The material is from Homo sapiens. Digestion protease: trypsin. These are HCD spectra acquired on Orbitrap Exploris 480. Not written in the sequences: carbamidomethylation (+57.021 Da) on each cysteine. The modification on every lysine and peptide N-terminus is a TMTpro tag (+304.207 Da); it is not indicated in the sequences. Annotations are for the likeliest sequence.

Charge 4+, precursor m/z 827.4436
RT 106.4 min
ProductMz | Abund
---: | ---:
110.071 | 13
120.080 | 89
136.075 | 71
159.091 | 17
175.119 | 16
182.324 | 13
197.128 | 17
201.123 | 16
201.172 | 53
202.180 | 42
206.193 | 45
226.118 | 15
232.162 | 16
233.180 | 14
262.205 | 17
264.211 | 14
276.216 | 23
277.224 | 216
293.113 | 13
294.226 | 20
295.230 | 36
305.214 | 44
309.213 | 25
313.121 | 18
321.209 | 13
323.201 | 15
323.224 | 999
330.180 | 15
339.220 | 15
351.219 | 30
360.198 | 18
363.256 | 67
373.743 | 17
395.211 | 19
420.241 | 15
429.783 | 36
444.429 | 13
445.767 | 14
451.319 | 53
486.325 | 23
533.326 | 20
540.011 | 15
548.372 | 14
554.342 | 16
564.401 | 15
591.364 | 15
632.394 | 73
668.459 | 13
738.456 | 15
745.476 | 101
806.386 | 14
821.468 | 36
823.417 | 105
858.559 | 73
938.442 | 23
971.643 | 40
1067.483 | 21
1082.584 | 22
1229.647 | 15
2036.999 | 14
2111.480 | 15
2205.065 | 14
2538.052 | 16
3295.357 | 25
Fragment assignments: 823.417 y7 | 745.476 b4 | 120.080 imm F | 858.559 b5 | 632.394 b3 | 136.075 imm Y | 305.214 tag ion | 971.643 b6 | 938.442 y8 | 1067.483 y9 | 533.326 b2 | 360.198 y3 | 175.119 y1 | 420.241 b1 | 806.386 y7-NH3 | 110.071 imm H
Likeliest peptide: DLVILLYETALLSSGFSLEDPQTHANR
Assignment confidence: highly likely
Molecular formula: C142[13C]7H237N35[15N]2O47
Calculated monoisotopic mass: 3305.7468 Da
Precursor error: -0.5 ppm
Source protein: Heat shock protein HSP 90-alpha (HSP90AA1, P07900)
Neutral mass: 3305.745 Da